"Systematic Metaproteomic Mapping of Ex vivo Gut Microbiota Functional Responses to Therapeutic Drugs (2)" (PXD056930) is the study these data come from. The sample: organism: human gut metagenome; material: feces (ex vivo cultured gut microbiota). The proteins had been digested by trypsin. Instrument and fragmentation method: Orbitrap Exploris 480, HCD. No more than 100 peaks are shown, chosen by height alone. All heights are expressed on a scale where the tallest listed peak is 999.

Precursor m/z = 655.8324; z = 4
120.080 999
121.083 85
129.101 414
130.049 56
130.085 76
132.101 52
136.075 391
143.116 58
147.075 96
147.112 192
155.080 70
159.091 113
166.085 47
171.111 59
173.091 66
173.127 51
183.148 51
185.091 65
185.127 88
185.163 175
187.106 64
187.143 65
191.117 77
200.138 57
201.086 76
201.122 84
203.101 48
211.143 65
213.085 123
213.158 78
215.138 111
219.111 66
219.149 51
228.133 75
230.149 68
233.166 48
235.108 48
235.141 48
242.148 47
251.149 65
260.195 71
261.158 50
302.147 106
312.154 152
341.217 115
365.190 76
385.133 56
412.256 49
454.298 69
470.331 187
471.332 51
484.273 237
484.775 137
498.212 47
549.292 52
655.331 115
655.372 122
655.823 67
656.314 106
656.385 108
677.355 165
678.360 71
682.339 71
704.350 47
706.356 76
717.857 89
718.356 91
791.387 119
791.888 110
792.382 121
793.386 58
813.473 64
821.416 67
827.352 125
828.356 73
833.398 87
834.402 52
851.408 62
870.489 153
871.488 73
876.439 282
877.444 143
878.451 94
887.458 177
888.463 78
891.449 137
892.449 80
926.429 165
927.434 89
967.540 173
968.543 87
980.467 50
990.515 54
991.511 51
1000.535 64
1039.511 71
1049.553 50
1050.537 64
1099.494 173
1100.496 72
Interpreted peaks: 120.080 Imm-F; 129.101 y1-H2O; 136.075 Imm-Y; 876.439 y8; 147.112 y1; 926.429 b8; 877.444 y8 iso1; 791.387 y14++; 791.888 y14++ iso1; 878.451 y8 iso2; 718.356 y13++ iso1; 717.857 y13++; 927.434 b8 iso1; 121.083 Imm-F iso1; 130.085 y1-NH3; 365.190 b3; 1039.511 b9; 682.339 y12++; 655.823 parent++++; 251.149 b2; 704.350 y6-H2O
Proposed sequence: LHNPSYDVLFAEETKPGLEGFEK - secure, 99%
Molecular formula: C120H178N28O38
Calculated mass: 2619.2857 Da
Error: +5.6 ppm
Bonds covered: 8 of 22
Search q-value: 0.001
Termini: one end was not made by the enzyme